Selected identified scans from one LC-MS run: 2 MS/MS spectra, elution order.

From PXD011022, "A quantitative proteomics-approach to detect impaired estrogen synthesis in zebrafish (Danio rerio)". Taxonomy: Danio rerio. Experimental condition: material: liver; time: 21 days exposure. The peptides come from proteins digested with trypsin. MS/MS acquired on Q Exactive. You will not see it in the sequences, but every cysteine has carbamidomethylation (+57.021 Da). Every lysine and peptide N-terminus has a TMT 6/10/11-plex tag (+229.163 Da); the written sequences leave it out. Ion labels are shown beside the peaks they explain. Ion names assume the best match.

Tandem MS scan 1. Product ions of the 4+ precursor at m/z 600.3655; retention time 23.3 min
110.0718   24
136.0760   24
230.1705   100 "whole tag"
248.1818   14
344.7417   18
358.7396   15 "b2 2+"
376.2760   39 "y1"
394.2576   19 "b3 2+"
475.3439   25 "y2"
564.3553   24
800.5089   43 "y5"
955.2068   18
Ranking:
#1 KEAPPMEKPEVVK 90%
Calculated mass: 2397.4477 Da
Explained intensity: 66%
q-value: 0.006
Protein match: 40S ribosomal protein S15 (rps15, Q6Q421)

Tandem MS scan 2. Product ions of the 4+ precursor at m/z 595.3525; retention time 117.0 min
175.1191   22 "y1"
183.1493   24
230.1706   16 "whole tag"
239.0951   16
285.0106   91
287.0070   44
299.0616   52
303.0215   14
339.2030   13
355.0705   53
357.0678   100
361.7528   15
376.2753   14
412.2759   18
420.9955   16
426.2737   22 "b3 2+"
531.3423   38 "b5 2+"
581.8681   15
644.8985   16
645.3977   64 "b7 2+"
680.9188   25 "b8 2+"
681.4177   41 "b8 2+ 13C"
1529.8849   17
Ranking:
#1 KYTPLEVAMATVTALRR 90%
Calculated mass: 2377.3921 Da
Explained intensity: 31%
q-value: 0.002
Protein match: Fructose-bisphosphate aldolase B (aldob, Q8JH71)